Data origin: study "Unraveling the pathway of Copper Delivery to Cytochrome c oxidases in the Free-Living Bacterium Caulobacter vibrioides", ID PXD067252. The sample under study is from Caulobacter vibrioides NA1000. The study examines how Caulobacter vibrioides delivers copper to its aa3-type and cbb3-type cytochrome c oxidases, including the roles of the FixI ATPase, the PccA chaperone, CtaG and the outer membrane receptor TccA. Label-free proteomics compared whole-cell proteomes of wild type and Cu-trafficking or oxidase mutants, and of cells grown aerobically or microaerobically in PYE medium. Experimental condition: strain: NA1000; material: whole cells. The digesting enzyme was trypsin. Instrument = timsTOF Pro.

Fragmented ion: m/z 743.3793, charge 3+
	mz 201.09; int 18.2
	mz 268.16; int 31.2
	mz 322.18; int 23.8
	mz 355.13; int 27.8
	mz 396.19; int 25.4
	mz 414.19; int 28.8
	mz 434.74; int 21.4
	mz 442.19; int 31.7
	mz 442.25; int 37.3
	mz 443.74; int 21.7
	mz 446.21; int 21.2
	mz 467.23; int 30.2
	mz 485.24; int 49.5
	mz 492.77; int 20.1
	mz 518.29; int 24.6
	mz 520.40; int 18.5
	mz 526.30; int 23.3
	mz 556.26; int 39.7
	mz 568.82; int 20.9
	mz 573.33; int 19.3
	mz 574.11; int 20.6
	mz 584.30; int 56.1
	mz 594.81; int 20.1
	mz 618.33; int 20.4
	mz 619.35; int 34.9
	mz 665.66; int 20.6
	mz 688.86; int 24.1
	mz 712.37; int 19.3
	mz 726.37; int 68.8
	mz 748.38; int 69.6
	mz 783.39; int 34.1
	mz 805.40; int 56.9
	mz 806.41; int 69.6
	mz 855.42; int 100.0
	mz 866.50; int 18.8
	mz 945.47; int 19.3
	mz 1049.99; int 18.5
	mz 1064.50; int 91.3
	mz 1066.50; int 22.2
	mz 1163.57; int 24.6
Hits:
  AEAAAAAGLEPIVC(cam)VGETLETR, secure, 99%
Modified residues: carbamidomethylation on C14
Elemental formula: C94H158N26O34S
Error: +0.3 ppm
Backbone bonds with an ion: 12 of 21
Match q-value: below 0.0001
From protein: Triosephosphate isomerase (tpiA, Q9A733)
Location: 119-140
Fragment annotation: 518.29 -> y4, 619.35 -> y5, 748.38 -> y6, 805.40 -> y7, 1064.50 -> y9, 1163.57 -> y10, 201.09 -> b2, 414.19 -> b5, 485.24 -> b6, 556.26 -> b7, 726.37 -> b9, 855.42 -> b10, 443.74 -> y8-H2O^2+, 396.19 -> b5-H2O, 467.23 -> b6-H2O